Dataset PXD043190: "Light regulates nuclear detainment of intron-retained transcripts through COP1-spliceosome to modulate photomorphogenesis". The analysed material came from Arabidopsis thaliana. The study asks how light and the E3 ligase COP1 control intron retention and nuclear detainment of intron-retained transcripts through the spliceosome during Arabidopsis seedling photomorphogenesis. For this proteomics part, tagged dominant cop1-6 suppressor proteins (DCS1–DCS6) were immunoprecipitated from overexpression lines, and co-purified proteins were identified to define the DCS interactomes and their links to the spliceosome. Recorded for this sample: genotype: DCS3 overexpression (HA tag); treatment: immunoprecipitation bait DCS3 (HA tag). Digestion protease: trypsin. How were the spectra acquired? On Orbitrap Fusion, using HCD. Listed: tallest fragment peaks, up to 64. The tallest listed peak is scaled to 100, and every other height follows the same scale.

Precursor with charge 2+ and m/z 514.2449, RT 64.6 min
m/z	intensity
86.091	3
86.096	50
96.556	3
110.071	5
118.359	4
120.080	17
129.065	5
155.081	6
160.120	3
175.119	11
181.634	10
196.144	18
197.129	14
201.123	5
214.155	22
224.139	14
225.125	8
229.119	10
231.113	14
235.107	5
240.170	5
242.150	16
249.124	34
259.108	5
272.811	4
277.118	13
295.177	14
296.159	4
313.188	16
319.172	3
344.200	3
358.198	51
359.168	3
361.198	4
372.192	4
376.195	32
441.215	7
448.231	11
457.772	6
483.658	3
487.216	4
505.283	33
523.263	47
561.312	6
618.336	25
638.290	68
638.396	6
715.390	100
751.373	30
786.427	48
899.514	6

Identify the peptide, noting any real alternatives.
#1 EFIDFGGSR [confident, 99%]

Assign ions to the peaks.
175.12  y1 +R
319.17  y3 +GS
376.20  y4 +G
523.26  y5 +F
638.29  y6 +D
751.37  y7 +I
277.12  b2 +EF
359.17  y4-NH3
441.22  y8-NH3^2+
259.11  b2-H2O
372.19  b3-H2O
487.22  b4-H2O
249.12  a2
86.10  immonium L/I
120.08  immonium F

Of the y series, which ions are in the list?
y1, y3, y4, y5, y6 and y7.

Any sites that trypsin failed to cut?
No.

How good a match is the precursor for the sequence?
The calculated m/z is 514.2458, so the error is -1.8 ppm.